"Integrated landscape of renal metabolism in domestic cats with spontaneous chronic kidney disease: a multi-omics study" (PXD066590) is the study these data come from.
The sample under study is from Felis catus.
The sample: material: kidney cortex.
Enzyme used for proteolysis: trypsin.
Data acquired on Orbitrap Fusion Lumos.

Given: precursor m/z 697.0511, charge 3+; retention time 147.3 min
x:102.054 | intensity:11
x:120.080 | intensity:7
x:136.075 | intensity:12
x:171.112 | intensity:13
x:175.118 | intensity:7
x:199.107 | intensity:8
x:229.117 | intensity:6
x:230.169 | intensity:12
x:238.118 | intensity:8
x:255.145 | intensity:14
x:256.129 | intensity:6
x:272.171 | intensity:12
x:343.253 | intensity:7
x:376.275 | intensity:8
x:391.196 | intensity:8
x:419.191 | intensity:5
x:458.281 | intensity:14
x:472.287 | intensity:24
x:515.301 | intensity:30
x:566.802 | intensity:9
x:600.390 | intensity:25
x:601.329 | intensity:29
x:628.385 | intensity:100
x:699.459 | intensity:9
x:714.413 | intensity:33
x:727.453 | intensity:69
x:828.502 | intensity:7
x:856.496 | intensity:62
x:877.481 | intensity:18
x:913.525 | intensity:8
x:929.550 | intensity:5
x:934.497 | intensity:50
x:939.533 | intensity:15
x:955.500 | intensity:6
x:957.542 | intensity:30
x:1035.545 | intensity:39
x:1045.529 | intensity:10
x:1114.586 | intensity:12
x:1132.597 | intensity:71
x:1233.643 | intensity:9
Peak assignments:
175.12  y1
272.17  y2
472.29  y4
601.33  y5
714.41  y6
877.48  y7
934.50  y8
1035.55  y9
1132.60  y10
566.80  y10 2+
1233.64  y11
343.25  b1
458.28  b2
515.30  b3
628.39  b4
727.45  b5
856.50  b6
957.54  b7
255.15  y2-NH3
1114.59  y10-H2O
939.53  b7-H2O
600.39  a4
699.46  a5
828.50  a6
929.55  a7
171.11  internal GL
199.11  internal TP
229.12  internal VE
238.12  internal PTG-H2O
256.13  internal PTG
419.19  internal PTGY
102.05  immonium E
136.08  immonium Y
230.17  intact tag
Sequence: [+229.1629]-LDGLVETPTGYIESLPR (confidence 99%)
Precursor error: +0.4 ppm; Matched intensity: 94%; Bonds covered: 15 of 16; Taxon: Felis catus; Precursor neutral mass: 2088.131 Da; Residues whose order the peaks leave open: S14-L15